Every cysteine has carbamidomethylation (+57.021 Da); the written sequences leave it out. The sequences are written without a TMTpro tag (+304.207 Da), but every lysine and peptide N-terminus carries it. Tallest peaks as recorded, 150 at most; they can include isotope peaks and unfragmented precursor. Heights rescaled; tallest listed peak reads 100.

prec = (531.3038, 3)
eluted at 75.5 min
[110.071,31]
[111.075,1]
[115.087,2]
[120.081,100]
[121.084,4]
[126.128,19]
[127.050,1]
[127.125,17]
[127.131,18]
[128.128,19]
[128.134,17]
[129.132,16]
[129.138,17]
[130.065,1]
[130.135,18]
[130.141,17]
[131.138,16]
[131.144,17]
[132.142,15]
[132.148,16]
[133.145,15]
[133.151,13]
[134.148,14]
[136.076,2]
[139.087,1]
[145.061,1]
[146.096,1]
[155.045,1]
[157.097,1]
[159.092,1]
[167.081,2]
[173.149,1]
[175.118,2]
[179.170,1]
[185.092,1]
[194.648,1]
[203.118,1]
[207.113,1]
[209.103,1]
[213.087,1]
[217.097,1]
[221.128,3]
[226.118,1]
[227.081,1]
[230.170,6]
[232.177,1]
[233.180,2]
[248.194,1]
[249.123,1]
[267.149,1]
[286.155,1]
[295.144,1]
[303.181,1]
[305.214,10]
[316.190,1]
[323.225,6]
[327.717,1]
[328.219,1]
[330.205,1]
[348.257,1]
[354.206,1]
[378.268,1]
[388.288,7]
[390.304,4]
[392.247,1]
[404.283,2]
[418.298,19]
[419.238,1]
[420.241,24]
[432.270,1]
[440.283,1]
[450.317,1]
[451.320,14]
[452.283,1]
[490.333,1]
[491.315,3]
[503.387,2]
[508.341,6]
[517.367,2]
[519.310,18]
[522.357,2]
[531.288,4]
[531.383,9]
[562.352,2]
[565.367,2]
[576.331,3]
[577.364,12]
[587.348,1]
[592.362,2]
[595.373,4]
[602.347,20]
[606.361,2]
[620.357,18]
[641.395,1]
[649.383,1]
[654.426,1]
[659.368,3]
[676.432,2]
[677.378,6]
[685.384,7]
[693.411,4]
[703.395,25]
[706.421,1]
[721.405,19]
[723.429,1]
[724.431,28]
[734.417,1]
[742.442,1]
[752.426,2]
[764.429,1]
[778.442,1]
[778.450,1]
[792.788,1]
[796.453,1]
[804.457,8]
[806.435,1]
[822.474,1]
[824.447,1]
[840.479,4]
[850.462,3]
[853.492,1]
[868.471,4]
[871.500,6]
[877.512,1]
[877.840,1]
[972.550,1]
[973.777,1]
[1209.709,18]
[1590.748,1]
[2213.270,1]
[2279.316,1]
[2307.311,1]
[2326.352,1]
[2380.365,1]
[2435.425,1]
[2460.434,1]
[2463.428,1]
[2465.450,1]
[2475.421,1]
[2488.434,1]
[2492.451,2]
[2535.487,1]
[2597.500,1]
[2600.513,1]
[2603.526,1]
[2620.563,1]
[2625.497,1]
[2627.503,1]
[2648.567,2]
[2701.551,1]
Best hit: DVTTFFS(-h2o)GK
Chance of being right: 80%
Measured neutral mass: 1590.890 Da
Annotation:
ion	m/z
Imm-F	120.081
Imm-F 13C	121.084
tag reporter	126.128
internal S(-h2o)G	127.050
tag reporter	127.125
tag reporter	127.131
tag reporter	128.128
tag reporter	128.134
tag reporter	129.132
tag reporter	129.138
tag reporter	130.135
tag reporter	130.141
tag reporter	131.138
tag reporter	131.144
tag reporter	132.142
tag reporter	132.148
tag reporter	133.145
tag reporter	133.151
tag reporter	134.148
internal FS(-h2o)	217.097
internal TF-28	221.128
internal TF	249.123
internal FF-28	267.149
internal FF	295.144
cleaved tag	305.214
y4-17^2+	354.206
a1	392.247
b1	420.241
y1	451.320
y2-18	490.333
a2	491.315
y2	508.341
b2	519.310
y3	577.364
a3	592.362
b3-18	602.347
b3	620.357
a4	693.411
b4-18	703.395
y4-18	706.421
b4	721.405
y4	724.431
precursor^2+	796.453
a5	840.479
b5-18	850.462
y5-18	853.492
b5	868.471
y5	871.500
y6	972.550

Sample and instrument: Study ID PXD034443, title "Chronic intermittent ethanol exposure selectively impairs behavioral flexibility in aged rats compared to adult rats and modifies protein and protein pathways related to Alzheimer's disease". This one is from Rattus norvegicus. Conditions of this sample: material: hippocampus; time: young adult (8 weeks old at start); tmt mix: ethanol gavage and water gavage rats; fraction: 14. Cleaved with trypsin. Acquisition instrument: Q Exactive HF.